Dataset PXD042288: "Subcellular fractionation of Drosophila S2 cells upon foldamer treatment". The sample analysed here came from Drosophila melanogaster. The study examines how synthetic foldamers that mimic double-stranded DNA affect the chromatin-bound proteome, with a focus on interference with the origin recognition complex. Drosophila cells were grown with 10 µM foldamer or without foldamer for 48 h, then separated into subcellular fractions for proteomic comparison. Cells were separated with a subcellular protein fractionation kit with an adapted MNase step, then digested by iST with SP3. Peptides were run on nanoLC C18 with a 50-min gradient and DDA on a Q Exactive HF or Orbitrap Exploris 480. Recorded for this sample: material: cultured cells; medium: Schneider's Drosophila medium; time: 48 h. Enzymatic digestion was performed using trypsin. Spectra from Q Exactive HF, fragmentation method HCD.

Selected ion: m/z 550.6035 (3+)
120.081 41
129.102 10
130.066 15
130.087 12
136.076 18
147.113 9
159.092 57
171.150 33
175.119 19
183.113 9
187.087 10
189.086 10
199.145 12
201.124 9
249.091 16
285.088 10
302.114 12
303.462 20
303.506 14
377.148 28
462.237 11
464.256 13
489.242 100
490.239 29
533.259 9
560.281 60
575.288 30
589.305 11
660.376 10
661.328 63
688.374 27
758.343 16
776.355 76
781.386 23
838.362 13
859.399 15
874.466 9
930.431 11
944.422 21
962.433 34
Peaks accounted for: 159.092 is imm(W); 171.150 is a(2)+; 175.119 is y(1)+; 183.113 is internal VT-H2O; 199.145 is b(2)+; 201.124 is internal VT; 249.091 is internal TM(+15.99); 302.114 is internal WD; 377.148 is internal TM(+15.99)Q; 489.242 is y(4)+; 560.281 is y(5)+; 575.288 is b(5)+; 660.376 is a(6)+; 661.328 is y(6)+; 688.374 is b(6)+; 758.343 is y(7)-H2O+; 776.355 is y(7)+; 944.422 is y(8)-H2O+; 962.433 is y(8)+
Rank 1: VVTM(+15.99)QIWDTAGQER, probability 99%
PTMs: oxidation on M4
Elemental formula: C70H112N20O24S
Calculated monoisotopic mass: 1648.7879 Da
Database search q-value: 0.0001
Protein's organism: Drosophila melanogaster
Measured neutral mass: 1648.789 Da
Order not shown by the fragments: T3-Q5, G11-E13